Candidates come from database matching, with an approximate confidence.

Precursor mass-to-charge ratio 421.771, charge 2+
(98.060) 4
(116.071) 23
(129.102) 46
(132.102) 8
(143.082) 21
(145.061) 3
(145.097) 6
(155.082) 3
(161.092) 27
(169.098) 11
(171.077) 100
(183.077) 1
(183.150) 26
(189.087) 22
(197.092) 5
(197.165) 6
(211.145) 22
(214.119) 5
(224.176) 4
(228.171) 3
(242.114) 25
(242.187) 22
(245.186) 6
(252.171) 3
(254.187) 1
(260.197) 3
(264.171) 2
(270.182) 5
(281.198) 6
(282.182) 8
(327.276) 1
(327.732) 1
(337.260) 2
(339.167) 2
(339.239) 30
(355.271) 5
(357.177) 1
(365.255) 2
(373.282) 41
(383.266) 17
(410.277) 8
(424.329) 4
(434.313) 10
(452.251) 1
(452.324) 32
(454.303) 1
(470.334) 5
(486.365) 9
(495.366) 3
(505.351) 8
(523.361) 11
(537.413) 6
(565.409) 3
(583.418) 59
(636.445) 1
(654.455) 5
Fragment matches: 132.102 y1 | 161.092 a2 | 169.098 int(AP) | 171.077 b2-H2O | 183.150 int(PI-CO) | 189.087 b2 | 211.145 int(PI) | 242.114 b3-H2O | 242.187 int(IK) | 245.186 y2 | 282.182 int(API) | 327.732 y6(2+) | 339.167 b4-H2O | 339.239 int(PIK) | 355.271 y3-H2O | 357.177 b4 | 373.282 y3 | 410.277 int(APIK) | 452.251 b5-H2O | 452.324 int(PIKL) | 486.365 y4 | 583.418 y5 | 654.455 y6
Sequence: STAPIKLL
ID confidence: very high, 99%
Formula: C39H71N9O11
Calculated monoisotopic mass: 841.5273 Da
Matched intensity: 68%
Cleavages seen: 6 of 7
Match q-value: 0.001
Measured neutral mass: 841.527 Da
Specificity: one end was not made by the enzyme
Residues the ladder does not order: S1-T2

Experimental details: Sample source (organism): Caenorhabditis elegans. Experimental condition: strain: syp-4::ha(ie29); gfp::cosa-1(meIs8); genotype: HA-tagged SYP-4, GFP-tagged COSA-1; material: meiotic nuclei from germline; time: young adult (48 hours after L1); medium: peptone-enriched nematode growth medium with E. coli OP50; treatment: bait: anti-HA antibody (SYP-4::HA); extract: anti-HA immunoprecipitation, in-gel digestion. Cleaved with chymotrypsin.